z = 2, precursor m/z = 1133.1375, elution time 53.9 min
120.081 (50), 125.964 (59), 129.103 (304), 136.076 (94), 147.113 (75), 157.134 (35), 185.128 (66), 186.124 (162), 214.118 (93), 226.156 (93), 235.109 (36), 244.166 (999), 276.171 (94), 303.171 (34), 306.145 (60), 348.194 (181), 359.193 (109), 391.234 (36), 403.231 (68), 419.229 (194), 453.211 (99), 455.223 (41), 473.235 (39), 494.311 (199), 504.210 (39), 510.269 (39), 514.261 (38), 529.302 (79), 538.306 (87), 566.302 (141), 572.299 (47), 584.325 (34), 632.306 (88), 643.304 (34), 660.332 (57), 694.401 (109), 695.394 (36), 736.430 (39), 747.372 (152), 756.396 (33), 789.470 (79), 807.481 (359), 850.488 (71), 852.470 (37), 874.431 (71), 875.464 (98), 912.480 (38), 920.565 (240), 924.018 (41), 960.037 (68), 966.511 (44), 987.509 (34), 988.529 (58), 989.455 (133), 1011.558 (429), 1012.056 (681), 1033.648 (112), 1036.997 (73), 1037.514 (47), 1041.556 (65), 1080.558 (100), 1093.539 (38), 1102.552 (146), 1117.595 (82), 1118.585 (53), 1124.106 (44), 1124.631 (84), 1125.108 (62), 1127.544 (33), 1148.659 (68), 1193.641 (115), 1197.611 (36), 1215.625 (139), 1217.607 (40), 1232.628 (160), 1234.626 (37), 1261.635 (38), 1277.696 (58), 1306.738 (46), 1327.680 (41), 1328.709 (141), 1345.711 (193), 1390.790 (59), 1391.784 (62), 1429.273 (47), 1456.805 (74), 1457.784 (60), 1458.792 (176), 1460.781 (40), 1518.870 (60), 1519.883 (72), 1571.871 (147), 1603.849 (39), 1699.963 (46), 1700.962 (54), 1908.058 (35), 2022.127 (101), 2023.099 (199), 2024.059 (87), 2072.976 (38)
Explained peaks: 147.11 [y1] | 244.17 [y2] | 359.19 [y3] | 529.30 [y5] | 660.33 [y6] | 747.37 [y7] | 875.46 [y8] | 1117.60 [y10] | 1232.63 [y11] | 1345.71 [y12] | 1458.79 [y13] | 1571.87 [y14] | 1699.96 [y15] | 850.49 [y15++] | 924.02 [y16++] | 185.13 [b2] | 348.19 [b3] | 419.23 [b4] | 566.30 [b5] | 694.40 [b6] | 807.48 [b7] | 920.57 [b8] | 1033.65 [b9] | 1148.66 [b10] | 1277.70 [b11] | 1390.79 [b12] | 1518.87 [b13] | 2022.13 [b18] | 1011.56 [b18++] | 129.10 [y1-H2O] | 226.16 [y2-H2O] | 643.30 [y6-NH3] | 1327.68 [y12-H2O] | 789.47 [b7-H2O] | 157.13 [a2] | 391.23 [a4] | 538.31 [a5] | 1124.11 [precursor-H2O++] | 1124.63 [precursor-NH3++] | 235.11 [internal-AY] | 276.17 [internal-FK] | 306.15 [internal-AYA] | 453.21 [internal-AYAF] | 510.27 [internal-YAFK] | 120.08 [F immonium] | 136.08 [Y immonium] | 1012.06 [b18++ 13C] | 1391.78 [b12 13C] | 1519.88 [b13 13C] | 1700.96 [y15 13C]
Candidate: IAYAFKLLLDELKSMGIDPK
Reliability: high, 99%
Chemical formula: C106H173N23O29S | Calculated mass: 2264.2490 Da | Matched intensity: 67% | From protein: DNA-directed RNA polymerase subunit beta (rpoB1, Q6LXI9) | Protein positions: 585-604 | Species: Methanococcus maripaludis | Stretches of unproven order: I1-A2, G16-I17
Probably co-isolated: NVTTGVELTGQNLPDFMM(+15.99)EILNNGGLMPHLK, charge 3, m/z 1133.91; its peaks: 214.12 [b2] | 473.24 [b5] | 494.31 [y4] | 1080.56 [y10] | 1193.64 [y11] | 1306.74 [y12]

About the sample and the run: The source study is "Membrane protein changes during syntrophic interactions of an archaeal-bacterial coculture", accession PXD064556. The study covers Nitratidesulfovibrio vulgaris str. Hildenborough and Methanococcus maripaludis S2. Conditions of this sample: treatment: monoculture; material: whole cells; medium: CCMA medium, anaerobic, 37 °C; time: stationary phase. Proteolysis was carried out with trypsin. Instrument used: Orbitrap Exploris 480. Fragmentation used: HCD.